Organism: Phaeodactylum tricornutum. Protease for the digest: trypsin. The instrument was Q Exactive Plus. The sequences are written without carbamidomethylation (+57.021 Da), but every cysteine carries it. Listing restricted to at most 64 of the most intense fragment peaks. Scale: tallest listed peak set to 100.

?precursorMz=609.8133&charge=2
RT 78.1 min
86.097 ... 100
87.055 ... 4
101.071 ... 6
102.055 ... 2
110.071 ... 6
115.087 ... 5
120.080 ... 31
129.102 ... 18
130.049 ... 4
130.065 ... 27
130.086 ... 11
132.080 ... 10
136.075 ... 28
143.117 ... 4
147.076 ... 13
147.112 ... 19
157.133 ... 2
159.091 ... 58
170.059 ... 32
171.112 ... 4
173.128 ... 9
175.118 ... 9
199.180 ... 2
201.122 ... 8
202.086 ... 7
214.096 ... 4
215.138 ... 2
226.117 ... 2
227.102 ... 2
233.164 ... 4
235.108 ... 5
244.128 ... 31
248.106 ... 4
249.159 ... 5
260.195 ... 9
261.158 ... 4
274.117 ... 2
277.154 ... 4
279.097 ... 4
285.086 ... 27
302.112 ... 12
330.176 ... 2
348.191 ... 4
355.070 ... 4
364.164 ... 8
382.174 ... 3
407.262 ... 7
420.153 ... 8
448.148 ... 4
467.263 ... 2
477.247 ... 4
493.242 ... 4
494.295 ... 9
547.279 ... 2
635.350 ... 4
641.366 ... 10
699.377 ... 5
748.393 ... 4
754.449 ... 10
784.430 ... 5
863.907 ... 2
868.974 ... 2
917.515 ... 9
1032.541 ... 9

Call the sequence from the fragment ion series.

In neutral form, the 2+ precursor at m/z 609.8133 has a mass of 1217.612 Da.

y series read C-terminus first; origin at water plus a proton (19.018):
y1 147.112: +128.094 = K
y2 260.195: +113.083 = L/I
y3 407.262: +147.067 = F
y4 494.295: +87.033 = S
y5 641.366: +147.071 = F
y6 754.449: +113.083 = L/I
y7 917.515: +163.066 = Y
y8 1032.541: +115.026 = D
Delta mass, final y ion to intact peptide (MH+): 186.08 = W

Matched peptide: WDYLFSFIK. Calculated mass: 1217.612 Da. The mass differences alone cannot distinguish L from I.

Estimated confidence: high, 99%
Annotation: L/I immonium at 86.097, F immonium at 120.080, y1-H2O at 129.102, y1-NH3 at 130.086, Y immonium at 136.075, y1 at 147.112, W immonium at 159.091, int. LF-CO at 233.164, int. FS at 235.108, int. YL-CO at 249.159, y2 at 260.195, int. LF at 261.158, a2 at 274.117, int. YL at 277.154, int. DY at 279.097, b2 at 302.112, int. LFS at 348.191, int. FSF-H2O at 364.164, int. FSF at 382.174, y3 at 407.262, y4 at 494.295, y5 at 641.366, y6 at 754.449, y7 at 917.515, y8 at 1032.541